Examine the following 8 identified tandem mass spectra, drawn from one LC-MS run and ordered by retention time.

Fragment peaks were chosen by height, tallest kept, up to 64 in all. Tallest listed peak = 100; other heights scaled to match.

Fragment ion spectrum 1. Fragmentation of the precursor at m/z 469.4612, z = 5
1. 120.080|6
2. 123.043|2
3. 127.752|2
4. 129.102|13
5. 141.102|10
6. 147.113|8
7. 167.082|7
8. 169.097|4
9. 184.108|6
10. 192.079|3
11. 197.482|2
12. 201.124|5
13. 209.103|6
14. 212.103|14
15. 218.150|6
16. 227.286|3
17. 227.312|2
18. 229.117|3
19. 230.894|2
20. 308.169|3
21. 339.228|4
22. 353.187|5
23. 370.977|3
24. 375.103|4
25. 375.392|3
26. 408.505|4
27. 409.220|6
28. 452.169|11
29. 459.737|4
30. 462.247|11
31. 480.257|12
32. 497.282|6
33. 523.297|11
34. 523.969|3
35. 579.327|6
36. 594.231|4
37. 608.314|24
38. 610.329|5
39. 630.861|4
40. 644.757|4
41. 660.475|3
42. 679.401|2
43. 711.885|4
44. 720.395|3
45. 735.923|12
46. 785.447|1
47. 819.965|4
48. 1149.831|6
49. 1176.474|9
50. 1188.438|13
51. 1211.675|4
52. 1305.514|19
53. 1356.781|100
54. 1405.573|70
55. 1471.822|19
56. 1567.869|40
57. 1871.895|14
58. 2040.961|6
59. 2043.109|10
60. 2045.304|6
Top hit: AHVTAQPAPNPEDLKRATSIVK (prob. 99%)
Stretches of unproven order: A1-H2, P11-D13, L14-V21
Explained peaks: {"1356.781": "y12", "1567.869": "y14", "608.314": "b6", "212.103": "int PN", "129.102": "y1-H2O", "735.923": "y13++", "480.257": "b5", "462.247": "b5-H2O", "523.297": "y14+++", "141.102": "int PA-CO", "147.113": "y1", "579.327": "y16+++", "409.220": "b4", "184.108": "int PN-CO", "209.103": "b2", "201.124": "int VT", "353.187": "b7++", "169.097": "int PA", "339.228": "y9+++", "819.965": "y15++", "308.169": "b3", "229.117": "int DL"}

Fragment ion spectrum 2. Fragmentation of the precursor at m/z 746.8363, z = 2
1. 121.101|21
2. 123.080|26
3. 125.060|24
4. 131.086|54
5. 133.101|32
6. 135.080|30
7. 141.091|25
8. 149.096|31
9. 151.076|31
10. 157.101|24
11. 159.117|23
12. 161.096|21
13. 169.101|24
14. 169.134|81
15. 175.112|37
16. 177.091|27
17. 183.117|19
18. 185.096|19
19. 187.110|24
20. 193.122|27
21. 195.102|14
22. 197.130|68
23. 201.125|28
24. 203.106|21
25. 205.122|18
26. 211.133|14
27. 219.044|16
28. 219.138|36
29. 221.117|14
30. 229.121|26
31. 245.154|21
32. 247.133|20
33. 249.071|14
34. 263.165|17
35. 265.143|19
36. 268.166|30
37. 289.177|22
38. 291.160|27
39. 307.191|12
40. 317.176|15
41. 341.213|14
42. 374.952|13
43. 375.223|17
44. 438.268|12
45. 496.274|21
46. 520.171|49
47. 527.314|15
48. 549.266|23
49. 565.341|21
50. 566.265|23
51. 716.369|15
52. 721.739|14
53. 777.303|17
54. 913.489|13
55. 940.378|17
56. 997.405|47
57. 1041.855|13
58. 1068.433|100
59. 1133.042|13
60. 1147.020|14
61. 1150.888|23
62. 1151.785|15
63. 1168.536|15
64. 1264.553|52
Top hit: LDPVAGYKEPACDD (prob. 99%)
Stretches of unproven order: L1-D2, P3-V4, K8-E9, P10-C12
Explained peaks: {"1068.433": "y10", "1264.553": "y12", "520.171": "y5", "997.405": "y9", "268.166": "int PVA", "201.125": "a2", "229.121": "b2", "496.274": "b5", "940.378": "y8", "777.303": "y7", "716.369": "b7", "249.071": "y2"}

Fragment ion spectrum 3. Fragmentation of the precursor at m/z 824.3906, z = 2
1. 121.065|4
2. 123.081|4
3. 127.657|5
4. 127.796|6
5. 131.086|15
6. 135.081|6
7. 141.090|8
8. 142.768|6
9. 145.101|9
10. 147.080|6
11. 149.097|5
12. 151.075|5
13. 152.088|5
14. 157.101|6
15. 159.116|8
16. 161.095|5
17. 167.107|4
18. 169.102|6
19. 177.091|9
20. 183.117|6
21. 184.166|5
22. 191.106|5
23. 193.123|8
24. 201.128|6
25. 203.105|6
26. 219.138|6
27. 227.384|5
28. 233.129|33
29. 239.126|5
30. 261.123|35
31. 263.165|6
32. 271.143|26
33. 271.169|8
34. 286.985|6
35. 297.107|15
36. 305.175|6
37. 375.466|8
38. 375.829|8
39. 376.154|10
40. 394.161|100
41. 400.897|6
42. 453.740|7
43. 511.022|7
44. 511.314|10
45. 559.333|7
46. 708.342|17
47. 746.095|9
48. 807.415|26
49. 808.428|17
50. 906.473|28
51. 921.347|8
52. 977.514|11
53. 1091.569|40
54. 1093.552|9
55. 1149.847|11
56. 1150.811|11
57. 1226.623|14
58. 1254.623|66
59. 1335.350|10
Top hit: SANLHGGAVVANYPYD (prob. 90%)
Stretches of unproven order: S1-A8, Y15-D16
Explained peaks: {"394.161": "y3", "1254.623": "b13", "1091.569": "b12", "261.123": "int YP", "233.129": "int YP-CO", "906.473": "b10", "807.415": "b9", "708.342": "b8", "297.107": "y2", "1226.623": "a13", "977.514": "b11", "376.154": "y3-H2O", "453.740": "b10++"}

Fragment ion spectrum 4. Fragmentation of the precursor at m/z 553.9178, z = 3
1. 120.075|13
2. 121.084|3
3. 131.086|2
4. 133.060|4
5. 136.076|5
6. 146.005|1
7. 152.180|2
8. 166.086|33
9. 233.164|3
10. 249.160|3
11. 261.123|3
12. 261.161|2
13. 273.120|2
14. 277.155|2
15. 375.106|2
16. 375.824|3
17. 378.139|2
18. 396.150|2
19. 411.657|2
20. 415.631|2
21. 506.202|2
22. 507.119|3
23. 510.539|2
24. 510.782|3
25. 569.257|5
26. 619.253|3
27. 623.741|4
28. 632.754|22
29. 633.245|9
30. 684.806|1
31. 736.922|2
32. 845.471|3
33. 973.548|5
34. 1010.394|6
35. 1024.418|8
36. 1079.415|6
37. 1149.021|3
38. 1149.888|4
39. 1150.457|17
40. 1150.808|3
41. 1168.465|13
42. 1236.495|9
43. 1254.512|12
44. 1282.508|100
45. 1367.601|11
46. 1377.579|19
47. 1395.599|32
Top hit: EEHQDAYHSANLVF (prob. 90%)
Stretches of unproven order: E1-H3, Q4-H8, S9-A10
Explained peaks: {"1282.508": "b11", "166.086": "y1", "1395.599": "b12", "632.754": "b11-H2O++", "1377.579": "b12-H2O", "1150.457": "b10-H2O", "1168.465": "b10", "1254.512": "a11", "1367.601": "a12", "633.245": "b11-NH3++", "1079.415": "b9-H2O", "1010.394": "b8", "136.076": "Imm-Y", "378.139": "b3-H2O", "396.150": "b3", "506.202": "b4-H2O", "273.120": "int SAN"}

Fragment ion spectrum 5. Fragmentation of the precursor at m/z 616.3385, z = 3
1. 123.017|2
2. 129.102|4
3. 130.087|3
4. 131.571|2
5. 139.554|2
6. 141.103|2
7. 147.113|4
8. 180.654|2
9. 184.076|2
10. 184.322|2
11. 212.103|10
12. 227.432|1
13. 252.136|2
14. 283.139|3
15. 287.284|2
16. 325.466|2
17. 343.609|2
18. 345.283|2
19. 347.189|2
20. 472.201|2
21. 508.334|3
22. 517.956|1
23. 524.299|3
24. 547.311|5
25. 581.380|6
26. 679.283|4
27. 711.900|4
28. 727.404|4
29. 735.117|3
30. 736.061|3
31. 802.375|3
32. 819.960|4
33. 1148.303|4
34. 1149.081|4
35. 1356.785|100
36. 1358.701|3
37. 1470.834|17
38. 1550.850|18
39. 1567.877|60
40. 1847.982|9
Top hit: [Gln->pyro-Glu]-QPAPNPEDLKRATSIVK (prob. 90%)
Stretches of unproven order: Q1-P2, P6-D8, L9-V16
Explained peaks: {"1356.785": "y12", "1567.877": "y14", "1550.850": "y14-NH3", "1470.834": "y13", "212.103": "int PN", "147.113": "y1", "819.960": "y15++", "129.102": "y1-H2O", "727.404": "y13-NH3++", "508.334": "y9++", "283.139": "int APN", "130.087": "y1-NH3", "252.136": "a3"}

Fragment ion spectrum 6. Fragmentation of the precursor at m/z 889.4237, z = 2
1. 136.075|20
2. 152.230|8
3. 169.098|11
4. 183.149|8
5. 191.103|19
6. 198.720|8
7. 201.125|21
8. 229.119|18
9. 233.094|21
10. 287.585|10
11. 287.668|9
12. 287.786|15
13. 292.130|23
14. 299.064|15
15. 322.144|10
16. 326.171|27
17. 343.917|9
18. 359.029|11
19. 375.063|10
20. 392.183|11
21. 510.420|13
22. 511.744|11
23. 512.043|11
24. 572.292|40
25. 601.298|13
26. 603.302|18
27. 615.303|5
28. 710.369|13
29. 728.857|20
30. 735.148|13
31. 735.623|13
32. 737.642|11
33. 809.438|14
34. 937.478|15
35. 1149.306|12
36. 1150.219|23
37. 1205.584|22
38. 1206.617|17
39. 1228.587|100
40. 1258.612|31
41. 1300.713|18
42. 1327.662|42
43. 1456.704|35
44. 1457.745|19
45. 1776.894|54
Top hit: DIYQPRAPSAEVEMTA (prob. 90%)
Stretches of unproven order: D1-I2, P5-E11, T15-A16
Explained peaks: {"1228.587": "b11", "1327.662": "b12", "1456.704": "b13", "1258.612": "y12", "201.125": "a2", "136.075": "Imm-Y", "728.857": "b13++", "191.103": "y2", "229.119": "b2", "392.183": "b3", "322.144": "y3"}

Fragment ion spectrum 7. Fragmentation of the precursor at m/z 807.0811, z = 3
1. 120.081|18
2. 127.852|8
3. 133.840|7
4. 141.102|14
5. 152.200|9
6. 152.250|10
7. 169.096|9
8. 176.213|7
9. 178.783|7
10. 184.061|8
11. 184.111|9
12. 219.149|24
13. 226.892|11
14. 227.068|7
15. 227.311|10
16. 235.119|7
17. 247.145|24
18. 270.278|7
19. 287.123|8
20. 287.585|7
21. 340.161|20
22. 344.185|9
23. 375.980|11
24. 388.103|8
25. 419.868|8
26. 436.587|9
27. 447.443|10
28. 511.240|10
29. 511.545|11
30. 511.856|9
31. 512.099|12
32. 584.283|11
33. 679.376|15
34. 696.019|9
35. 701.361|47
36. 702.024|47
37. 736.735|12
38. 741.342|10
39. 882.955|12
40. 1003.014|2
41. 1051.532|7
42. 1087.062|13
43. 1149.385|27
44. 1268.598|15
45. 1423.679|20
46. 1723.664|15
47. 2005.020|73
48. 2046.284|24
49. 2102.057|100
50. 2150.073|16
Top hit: FVAPPGNISLPKLDEQEPFPHS (prob. 90%)
Stretches of unproven order: F1-V2, P5-L10, P11-E17, P18-F19, P20-S22
Explained peaks: {"2102.057": "y19", "2005.020": "y18", "701.361": "y19+++", "247.145": "b2", "219.149": "a2", "340.161": "y3", "1423.679": "y12", "120.081": "Imm-F", "1087.062": "y20++", "584.283": "y5", "1051.532": "y19++", "1003.014": "y18++"}

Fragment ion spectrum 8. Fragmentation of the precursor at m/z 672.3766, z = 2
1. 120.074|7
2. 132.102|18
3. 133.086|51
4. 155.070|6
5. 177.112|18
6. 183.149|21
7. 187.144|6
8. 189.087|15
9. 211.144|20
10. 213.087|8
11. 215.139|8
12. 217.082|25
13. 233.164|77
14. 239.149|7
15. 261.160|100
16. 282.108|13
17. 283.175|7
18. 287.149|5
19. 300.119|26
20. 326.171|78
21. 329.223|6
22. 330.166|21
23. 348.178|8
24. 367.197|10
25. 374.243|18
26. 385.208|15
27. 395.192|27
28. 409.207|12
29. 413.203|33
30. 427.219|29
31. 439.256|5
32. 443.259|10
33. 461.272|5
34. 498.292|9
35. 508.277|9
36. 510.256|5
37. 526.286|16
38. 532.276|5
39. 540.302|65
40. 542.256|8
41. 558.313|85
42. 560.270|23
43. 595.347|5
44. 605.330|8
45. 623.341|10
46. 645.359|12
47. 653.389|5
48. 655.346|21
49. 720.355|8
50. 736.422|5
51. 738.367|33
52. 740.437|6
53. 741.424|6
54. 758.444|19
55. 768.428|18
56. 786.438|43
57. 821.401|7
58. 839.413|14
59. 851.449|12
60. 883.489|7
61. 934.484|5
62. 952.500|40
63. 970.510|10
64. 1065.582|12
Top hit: FILPDSLPLDTL (prob. 99%)
Stretches of unproven order: F1-I2, P4-L7, D10-T11
Explained peaks: {"261.160": "b2", "558.313": "y5", "326.171": "int LPD", "233.164": "a2", "540.302": "y5-H2O", "786.438": "b7", "952.500": "y9-H2O", "413.203": "int LPDS", "427.219": "int PLDT", "300.119": "int PDS", "217.082": "int DT", "330.166": "y3-H2O", "655.346": "b6-H2O", "183.149": "int LP-CO", "211.144": "int LP", "758.444": "a7", "374.243": "b3", "132.102": "y1", "768.428": "b7-H2O", "189.087": "int DT-CO", "282.108": "int PDS-H2O", "1065.582": "y10-H2O", "970.510": "y9", "623.341": "int PDSLPL", "215.139": "y2-H2O", "348.178": "y3", "213.087": "int PD", "883.489": "b8", "510.256": "int PDSLP", "439.256": "int ILPD", "653.389": "y6-H2O"}

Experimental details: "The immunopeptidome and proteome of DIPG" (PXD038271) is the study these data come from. Sample organism: Homo sapiens. Cell pellets lysed in IGEPAL buffer; serial immunoaffinity capture (BB7.2 then W6/32); acid elution, 5 kDa filter, C18 desalting, iRT spike; nanoLC-MS/MS on Q Exactive Plus, DDA, HCD. The analysis was done without digesting the sample with a protease.